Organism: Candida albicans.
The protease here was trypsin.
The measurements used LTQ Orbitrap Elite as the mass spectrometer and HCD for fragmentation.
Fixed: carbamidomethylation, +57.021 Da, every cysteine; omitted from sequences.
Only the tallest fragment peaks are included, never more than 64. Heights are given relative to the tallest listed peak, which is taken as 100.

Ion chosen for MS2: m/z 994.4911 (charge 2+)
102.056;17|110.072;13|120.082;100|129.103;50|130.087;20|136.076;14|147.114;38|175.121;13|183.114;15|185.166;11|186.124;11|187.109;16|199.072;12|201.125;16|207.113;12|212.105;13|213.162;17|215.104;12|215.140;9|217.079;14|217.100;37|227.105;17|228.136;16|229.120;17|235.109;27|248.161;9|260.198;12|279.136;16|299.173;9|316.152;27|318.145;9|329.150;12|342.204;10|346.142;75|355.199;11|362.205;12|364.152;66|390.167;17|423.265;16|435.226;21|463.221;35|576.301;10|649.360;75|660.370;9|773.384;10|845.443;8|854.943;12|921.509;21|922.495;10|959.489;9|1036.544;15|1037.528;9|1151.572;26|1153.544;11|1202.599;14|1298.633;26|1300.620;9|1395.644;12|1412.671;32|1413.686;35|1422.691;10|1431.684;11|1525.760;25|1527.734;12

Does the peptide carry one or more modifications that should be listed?
No modification to report.

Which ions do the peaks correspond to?
120.082 = immonium F; 346.142 = b3-H2O; 649.360 = y5; 364.152 = b3; 129.103 = y1-H2O; 147.114 = y1; 217.100 = b2-H2O; 463.221 = b4; 1413.686 = y12 isotope; 1412.671 = y12; 235.109 = b2; 316.152 = internal SEV; 1298.633 = y11; 1151.572 = y10; 1525.760 = y13; 435.226 = a4; 921.509 = y8; 130.087 = y1-NH3; 213.162 = internal VL; 390.167 = internal PEY; 102.056 = immonium E; 227.105 = internal PE; 229.120 = internal EV; 423.265 = y3; 228.136 = internal LN; 201.125 = internal EV-CO; 1036.544 = y9; 136.076 = immonium Y; 260.198 = y2; 1395.644 = y12-NH3; 207.113 = a2; 185.166 = internal VL-CO; 355.199 = internal KPE; 186.124 = internal GK; 576.301 = b5; 342.204 = internal EVL

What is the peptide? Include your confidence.
FSEVLNFDDSGKPEYLK (confidence 99%)

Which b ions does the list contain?
b2, b3, b4 and b5.

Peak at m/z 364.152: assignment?
The identity of the m/z 364.152 peak is b3: the first 3 residues (FSE), charge 1+.

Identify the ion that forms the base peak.
Ion: immonium F. m/z: 120.082. Corresponds to the immonium ion of phenylalanine.